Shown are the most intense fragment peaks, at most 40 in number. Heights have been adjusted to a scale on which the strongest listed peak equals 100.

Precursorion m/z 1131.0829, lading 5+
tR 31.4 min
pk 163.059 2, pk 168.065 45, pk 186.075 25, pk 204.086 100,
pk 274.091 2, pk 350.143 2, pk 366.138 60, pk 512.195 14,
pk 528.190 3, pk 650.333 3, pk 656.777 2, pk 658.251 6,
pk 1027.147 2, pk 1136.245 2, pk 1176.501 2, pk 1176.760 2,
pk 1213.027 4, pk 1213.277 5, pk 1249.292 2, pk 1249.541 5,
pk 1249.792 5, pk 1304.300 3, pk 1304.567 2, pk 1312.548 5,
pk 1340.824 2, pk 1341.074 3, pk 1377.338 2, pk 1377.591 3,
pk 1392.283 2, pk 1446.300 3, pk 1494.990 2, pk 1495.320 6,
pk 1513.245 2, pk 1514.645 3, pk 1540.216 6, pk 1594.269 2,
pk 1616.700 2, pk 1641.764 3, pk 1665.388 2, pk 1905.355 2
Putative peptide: unidentified
Observed mass: 5650.378 Da

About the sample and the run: Proteins were cut into peptides with trypsin. Peptide fragmentation: HCD.